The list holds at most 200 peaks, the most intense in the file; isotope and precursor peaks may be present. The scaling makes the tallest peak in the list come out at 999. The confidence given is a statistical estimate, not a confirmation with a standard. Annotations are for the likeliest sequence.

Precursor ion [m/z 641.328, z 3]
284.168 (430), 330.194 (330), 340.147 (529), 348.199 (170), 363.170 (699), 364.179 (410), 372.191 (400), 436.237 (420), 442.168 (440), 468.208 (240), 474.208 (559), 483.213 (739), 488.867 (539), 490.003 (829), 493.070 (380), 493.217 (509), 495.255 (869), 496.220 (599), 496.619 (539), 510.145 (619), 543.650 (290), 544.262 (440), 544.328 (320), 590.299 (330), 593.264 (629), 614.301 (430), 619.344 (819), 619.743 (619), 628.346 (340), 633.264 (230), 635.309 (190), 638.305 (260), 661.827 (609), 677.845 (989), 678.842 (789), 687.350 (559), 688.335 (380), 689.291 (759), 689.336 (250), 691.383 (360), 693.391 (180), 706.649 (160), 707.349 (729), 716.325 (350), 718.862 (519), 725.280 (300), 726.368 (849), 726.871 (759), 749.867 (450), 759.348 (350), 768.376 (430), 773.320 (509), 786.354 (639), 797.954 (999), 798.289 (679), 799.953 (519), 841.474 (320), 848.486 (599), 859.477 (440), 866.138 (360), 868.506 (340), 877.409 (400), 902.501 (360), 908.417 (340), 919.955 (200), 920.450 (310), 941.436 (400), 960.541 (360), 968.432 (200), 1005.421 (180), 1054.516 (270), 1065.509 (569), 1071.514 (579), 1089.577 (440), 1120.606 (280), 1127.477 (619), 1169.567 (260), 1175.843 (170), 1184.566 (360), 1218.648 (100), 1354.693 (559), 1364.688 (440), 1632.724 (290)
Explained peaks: y2 (284.168), y4 (544.328), y5 (691.383), y7 (859.477), y8 (960.541), y9 (1089.577), y11 (1354.693), y11++ (677.845), y12++ (726.368), b3-H2O (340.147), b6-H2O (687.350), y12++ isotope (726.871)
Top hit: DELLPHQETPAFFIHK
Match confidence: firm, 99%
Mods: none
Chemical formula: C90H132N22O25
Calculated mass: 1920.9734 Da
Explained intensity: 17%
Source protein: C3/C5 convertase (si:ch1073-280e3.1, A0A8C9ZQZ6)
Position in protein: 625-640
Precursor neutral mass: 1920.962 Da

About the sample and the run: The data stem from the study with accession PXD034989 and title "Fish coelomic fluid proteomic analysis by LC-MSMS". Enzymatic digestion was performed using trypsin. Mass spectrometer used: timsTOF Pro.